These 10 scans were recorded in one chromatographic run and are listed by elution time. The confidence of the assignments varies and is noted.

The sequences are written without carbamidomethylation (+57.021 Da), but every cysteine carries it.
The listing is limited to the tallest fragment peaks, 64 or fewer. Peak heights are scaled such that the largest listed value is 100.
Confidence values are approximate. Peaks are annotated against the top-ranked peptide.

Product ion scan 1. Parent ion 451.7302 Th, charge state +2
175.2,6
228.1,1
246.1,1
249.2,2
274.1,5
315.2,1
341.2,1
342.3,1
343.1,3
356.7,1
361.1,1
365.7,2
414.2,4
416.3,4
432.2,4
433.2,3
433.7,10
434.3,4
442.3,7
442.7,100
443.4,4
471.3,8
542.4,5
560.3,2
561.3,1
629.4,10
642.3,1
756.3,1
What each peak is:
ion	m/z
y4+	471.3
y5+ +A	542.4
y6+ +S	629.4
y7++ +T	365.7
b3+ +DGT	274.1
b4+ +S	361.1
b5+ +A	432.2
b4-H2O+	343.1
b5-H2O+	414.2
a3+	246.1
precursor-H2O++	442.7
Putative peptide: DGTSAPINK, secure
Chemical formula: C37H63N11O15; Monoisotopic mass: 901.4505 Da; From protein: Glutamate synthase (AB1Y20_009797, A0AB34K6B4); Neutral mass: 901.446 Da; Residues the ladder does not order: D1-G2, P6-K9

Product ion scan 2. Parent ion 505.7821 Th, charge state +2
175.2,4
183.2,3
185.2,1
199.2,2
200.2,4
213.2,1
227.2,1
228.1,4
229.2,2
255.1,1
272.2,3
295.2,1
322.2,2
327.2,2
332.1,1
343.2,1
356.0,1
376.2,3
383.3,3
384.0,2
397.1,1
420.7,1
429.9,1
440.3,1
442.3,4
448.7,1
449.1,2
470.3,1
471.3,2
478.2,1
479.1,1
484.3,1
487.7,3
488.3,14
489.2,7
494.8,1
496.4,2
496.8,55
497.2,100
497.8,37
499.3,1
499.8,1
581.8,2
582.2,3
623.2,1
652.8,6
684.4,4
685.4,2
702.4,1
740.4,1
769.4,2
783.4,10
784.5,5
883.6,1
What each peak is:
ion	m/z
y3+ +HVK	383.3
y6+ +SVD	684.4
y7+ +V	783.4
a2+	200.2
precursor-H2O++	497.2
y6+ 13C	685.4
y7+ 13C	784.5
Putative peptide: QVVSVDHVK, probable
Chemical formula: C44H75N13O14; Monoisotopic mass: 1009.5556 Da; From protein: F-actin-capping protein subunit alpha (AB1Y20_008892, A0AB34K013); Neutral mass: 1009.550 Da; Residues the ladder does not order: Q1-V2, S4-D6, H7-K9

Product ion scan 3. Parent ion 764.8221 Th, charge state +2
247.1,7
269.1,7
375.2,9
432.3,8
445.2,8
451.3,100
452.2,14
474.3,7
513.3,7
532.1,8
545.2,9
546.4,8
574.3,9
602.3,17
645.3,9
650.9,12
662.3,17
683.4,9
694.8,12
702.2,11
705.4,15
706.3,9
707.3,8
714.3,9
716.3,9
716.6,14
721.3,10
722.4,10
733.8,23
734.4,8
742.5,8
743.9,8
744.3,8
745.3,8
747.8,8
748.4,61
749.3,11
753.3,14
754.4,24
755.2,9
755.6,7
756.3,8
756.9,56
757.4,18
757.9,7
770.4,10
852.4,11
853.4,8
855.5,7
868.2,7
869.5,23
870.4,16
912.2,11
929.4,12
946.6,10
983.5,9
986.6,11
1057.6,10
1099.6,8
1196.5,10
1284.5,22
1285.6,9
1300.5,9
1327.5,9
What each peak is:
ion	m/z
y7+	753.3
y8+ +V	852.4
y9+ +M	983.5
b2+ +VM[Oxidation]	247.1
b4+ +GQ	432.3
a7+	748.4
y8+ 13C	853.4
Putative peptide: VM[Oxidation]GQNMVSESDMGK, probable or VMGQNM[Oxidation]VSESDMGK, outside chance
Localization is not certain.
Chemical formula: C59H101N17O24S3; Monoisotopic mass: 1527.6368 Da; From protein: NAD-dependent epimerase/dehydratase domain-containing protein (AB1Y20_003681, A0AB34J5H8); Neutral mass: 1527.630 Da; Residues the ladder does not order: V1-M2, G3-Q4, S8-K14

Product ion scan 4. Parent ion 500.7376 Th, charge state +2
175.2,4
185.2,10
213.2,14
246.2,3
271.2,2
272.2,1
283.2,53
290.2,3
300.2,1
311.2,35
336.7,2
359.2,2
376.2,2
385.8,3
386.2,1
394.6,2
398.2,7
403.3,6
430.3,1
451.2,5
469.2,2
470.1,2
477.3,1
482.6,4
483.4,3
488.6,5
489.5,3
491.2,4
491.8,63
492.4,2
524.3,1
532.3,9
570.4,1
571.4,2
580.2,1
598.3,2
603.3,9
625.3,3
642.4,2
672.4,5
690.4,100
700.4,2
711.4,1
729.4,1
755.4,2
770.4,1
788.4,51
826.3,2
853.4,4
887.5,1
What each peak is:
ion	m/z
y1+ +R	175.2
y2+ +D	290.2
y3+ +L	403.3
y4+ +E	532.3
y5+ +A	603.3
y6+ +S	690.4
y7+ +Y	853.4
b2+ +FY	311.2
b3+ +S	398.2
b4+ +A	469.2
b5+ +E	598.3
b6+ +L	711.4
y6-H2O+	672.4
b4-H2O+	451.2
a2+	283.2
precursor-H2O++	491.8
Putative peptide: FYSAELDR, secure
Chemical formula: C45H65N11O15; Monoisotopic mass: 999.4662 Da; From protein: Large ribosomal subunit protein bL28c (AB1Y20_014095, A0AB34IGC7); Neutral mass: 999.461 Da; Residues the ladder does not order: none

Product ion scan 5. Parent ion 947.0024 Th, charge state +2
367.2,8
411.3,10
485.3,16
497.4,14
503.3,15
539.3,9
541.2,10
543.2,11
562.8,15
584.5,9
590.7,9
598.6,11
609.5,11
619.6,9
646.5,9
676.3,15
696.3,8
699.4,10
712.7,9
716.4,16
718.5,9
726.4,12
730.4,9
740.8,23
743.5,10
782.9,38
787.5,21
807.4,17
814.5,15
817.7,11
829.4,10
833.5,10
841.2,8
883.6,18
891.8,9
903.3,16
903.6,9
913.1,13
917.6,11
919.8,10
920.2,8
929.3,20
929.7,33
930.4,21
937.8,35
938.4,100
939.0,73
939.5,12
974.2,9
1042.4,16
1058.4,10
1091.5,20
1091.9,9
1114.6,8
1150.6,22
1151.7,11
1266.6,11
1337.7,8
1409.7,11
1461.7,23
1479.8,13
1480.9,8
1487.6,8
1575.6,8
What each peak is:
ion	m/z
y5+	485.3
y12+	1150.6
y15+ +ESI	1479.8
b4+	543.2
b6+ +SI	743.5
b9+ +PDS	1042.4
b6-NH3+	726.4
b14-H2O+ or y15-H2O+	1461.7
precursor-H2O++	937.8
y12+ 13C	1151.7
y15+ 13C	1480.9
Putative peptide: QREESIPDSPGLVAPVAK, probable
Chemical formula: C82H137N23O28; Monoisotopic mass: 1892.0003 Da; From protein: Myosin motor domain-containing protein (AB1Y20_003399, A0AB34JD81); Neutral mass: 1891.990 Da; Residues the ladder does not order: Q1-E3, S5-I6, P7-S9, P10-V13, A14-K18

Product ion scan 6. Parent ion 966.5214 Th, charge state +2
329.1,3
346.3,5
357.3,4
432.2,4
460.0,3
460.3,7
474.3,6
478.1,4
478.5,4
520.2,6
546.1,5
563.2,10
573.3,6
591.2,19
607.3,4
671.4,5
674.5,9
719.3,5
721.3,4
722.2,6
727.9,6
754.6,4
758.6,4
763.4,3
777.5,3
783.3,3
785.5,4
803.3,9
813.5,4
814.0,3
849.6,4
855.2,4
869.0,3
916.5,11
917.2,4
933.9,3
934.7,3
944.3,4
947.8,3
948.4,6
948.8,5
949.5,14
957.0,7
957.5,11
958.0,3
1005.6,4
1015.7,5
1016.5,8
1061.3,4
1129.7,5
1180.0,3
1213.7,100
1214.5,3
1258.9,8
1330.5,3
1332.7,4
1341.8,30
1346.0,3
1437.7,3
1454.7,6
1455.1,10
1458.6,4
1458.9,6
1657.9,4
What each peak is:
ion	m/z
y3+ +AQK	346.3
y5+ +GA	474.3
y7+ +SI	674.5
y8+ +E	803.3
y9+ +I	916.5
y10+ +V	1015.7
y12+ +PT	1213.7
y12++	607.3
y13+ +K	1341.8
y13++	671.4
y14+ +I	1455.1
y16++ +GD	814.0
y17++ +A	849.6
b5+	478.1
b6+ +I	591.2
b10+	1016.5
b11+ +I	1129.7
b12+ +E	1258.9
b14+ +SI	1458.9
b17+ +GAA	1657.9
b5-H2O+	460.3
b6-H2O+	573.3
a6+	563.2
precursor-H2O++	957.5
Putative peptide: YAAGDIKPTVIESIGAAQK, secure
Chemical formula: C86H142N22O28; Monoisotopic mass: 1931.0364 Da; From protein: V-type proton ATPase subunit D (AB1Y20_008742, A0AB34IR72); Neutral mass: 1931.028 Da; Residues the ladder does not order: Y1-A2, G4-D5, P8-T9, S13-I14, G15-A16, Q18-K19

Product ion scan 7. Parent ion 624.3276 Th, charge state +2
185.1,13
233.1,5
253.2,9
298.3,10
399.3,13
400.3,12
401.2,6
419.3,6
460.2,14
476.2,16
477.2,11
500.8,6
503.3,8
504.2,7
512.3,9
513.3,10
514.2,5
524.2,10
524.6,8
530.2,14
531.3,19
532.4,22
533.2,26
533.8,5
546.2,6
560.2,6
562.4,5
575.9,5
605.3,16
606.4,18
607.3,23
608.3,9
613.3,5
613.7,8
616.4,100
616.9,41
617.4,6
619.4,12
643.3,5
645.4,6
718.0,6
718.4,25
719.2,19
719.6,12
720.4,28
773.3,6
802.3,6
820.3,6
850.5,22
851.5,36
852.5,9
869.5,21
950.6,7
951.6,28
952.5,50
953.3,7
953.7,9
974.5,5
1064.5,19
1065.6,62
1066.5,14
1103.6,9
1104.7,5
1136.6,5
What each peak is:
ion	m/z
y4+	476.2
y5+ +E	605.3
y6+ +I	718.4
y8+ +TM	950.6
y9++ +L	532.4
b2+ +IA	185.1
b3+ +L	298.3
b4+ +T	399.3
b5+ +M	530.2
b6+ +I	643.3
b5-H2O+	512.3
Putative peptide: IALTMIEEAEK, probable
Chemical formula: C54H94N12O19S; Monoisotopic mass: 1246.6479 Da; From protein: Tryptophan synthase beta chain-like PALP domain-containing protein (AB1Y20_001679, A0AB34KC13); Neutral mass: 1246.641 Da; Residues the ladder does not order: I1-A2, E8-K11

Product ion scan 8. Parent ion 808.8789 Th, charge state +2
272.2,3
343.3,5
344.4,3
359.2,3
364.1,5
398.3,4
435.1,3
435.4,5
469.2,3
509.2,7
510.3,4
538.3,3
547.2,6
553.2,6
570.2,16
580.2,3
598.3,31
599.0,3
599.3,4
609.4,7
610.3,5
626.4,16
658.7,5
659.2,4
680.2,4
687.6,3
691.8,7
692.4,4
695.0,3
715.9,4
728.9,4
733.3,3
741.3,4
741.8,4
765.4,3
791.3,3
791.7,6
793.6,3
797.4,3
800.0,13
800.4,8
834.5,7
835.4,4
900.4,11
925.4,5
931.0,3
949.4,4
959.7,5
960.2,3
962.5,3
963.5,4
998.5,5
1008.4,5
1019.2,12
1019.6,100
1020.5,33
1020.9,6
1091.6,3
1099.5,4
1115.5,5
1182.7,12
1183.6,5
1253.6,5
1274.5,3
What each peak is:
ion	m/z
y4+	538.3
y5+ +A	609.4
y6+ +A	680.2
y9+ +PEL	1019.6
y10+ +Y	1182.7
y11+ +A	1253.6
b3+ +YAE	364.1
b4+ +A	435.1
b5+ +Y	598.3
b9+	1008.4
b5-H2O+	580.2
a5+	570.2
precursor-H2O++	800.0
y9+ 13C	1020.5
y10+ 13C	1183.6
Putative peptide: YAEAYPELAAEFSR, secure
Chemical formula: C74H105N17O24; Monoisotopic mass: 1615.7518 Da; From protein: transketolase (AB1Y20_017013, A0AB34IB24); Neutral mass: 1615.743 Da; Residues the ladder does not order: Y1-E3, P6-L8, E11-R14

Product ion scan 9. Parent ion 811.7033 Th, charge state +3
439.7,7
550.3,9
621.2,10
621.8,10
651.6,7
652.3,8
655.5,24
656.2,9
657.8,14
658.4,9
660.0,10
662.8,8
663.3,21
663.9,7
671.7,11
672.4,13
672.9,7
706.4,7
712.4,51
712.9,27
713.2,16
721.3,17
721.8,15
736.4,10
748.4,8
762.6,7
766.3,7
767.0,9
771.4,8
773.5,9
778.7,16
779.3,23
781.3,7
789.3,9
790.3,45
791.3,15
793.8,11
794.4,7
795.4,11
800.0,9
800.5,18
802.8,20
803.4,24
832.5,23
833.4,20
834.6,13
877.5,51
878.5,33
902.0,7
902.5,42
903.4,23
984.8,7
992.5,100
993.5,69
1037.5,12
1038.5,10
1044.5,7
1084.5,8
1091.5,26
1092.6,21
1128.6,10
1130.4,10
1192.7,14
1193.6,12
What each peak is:
ion	m/z
y4+	550.3
y5+ +T	651.6
y7+ +PE	877.5
y8+ +D	992.5
y9+ +V	1091.5
y10+ +T	1192.7
y13++ +PEI	766.3
b7+	771.4
b8+ +M	902.5
b10+ +PE	1128.6
b11++ +I	621.2
b12++ +T	671.7
b13++ +V	721.3
b14++ +D	779.3
b20++	1130.4
y16-H2O++	902.0
b12-H2O++	662.8
b13-H2O++	712.4
y7+ 13C	878.5
b8+ 13C	903.4
y8+ 13C	993.5
y9+ 13C	1092.6
y10+ 13C	1193.6
Putative peptide: DM[Oxidation]VHNSAMPEITVDPETFEVR, uncertain or DMVHNSAM[Oxidation]PEITVDPETFEVR, uncertain
Localization is not certain.
From protein: Urease (AB1Y20_023302, A0AB34JCS5); Neutral mass: 2432.088 Da

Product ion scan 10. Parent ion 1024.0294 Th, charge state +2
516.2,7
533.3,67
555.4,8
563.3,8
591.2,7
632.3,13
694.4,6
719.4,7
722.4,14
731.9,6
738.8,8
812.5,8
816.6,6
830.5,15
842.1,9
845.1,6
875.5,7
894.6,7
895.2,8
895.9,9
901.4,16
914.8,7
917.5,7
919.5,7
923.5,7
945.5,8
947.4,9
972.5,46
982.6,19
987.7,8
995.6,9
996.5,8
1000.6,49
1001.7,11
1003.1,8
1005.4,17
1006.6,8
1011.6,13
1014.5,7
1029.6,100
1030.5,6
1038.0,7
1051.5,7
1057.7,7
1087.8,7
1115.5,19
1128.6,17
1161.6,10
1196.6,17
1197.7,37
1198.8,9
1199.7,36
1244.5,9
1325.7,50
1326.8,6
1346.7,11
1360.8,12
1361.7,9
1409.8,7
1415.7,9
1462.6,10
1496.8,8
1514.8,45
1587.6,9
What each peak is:
ion	m/z
y4+	533.3
y5+ +V	632.3
y7+ +NE	875.5
y8+ +P	972.5
y9+ +G	1029.6
y10+ +V	1128.6
y11+ +A	1199.7
y12+ +F	1346.7
y15++ +TLQ	845.1
b9+	919.5
b14+	1415.7
b15+ +V	1514.8
y9-H2O+	1011.6
b6-H2O+	555.4
b8-H2O+	830.5
b9-H2O+	901.4
b10-H2O+	1000.6
b11-H2O+	1057.7
b15-H2O+	1496.8
b10-H2O+ 13C	1001.7
y9+ 13C	1030.5
Putative peptide: TVGTTLQFAVGPNEVPNFR, secure
Chemical formula: C92H143N25O28; Monoisotopic mass: 2046.0534 Da; From protein: GMP phosphodiesterase delta subunit domain-containing protein (AB1Y20_019702, A0AB34JVD3); Neutral mass: 2046.044 Da; Residues the ladder does not order: T1-T4, T5-Q7, N13-E14, P16-R19

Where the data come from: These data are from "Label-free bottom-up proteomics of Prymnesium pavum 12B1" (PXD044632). organism=Prymnesium parvum. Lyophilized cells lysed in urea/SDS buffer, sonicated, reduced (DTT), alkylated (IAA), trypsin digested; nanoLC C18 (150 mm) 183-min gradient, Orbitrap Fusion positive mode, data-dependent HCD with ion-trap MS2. Conditions of this sample: strain: 12B1; material: lyophilized cell pellet; extract: tryptic peptides (urea/SDS lysate). The peptides come from proteins digested with trypsin. Fragmentation was carried out by CID, with Orbitrap Fusion as the instrument. Expect fragment mass errors of up to 0.5 m/z.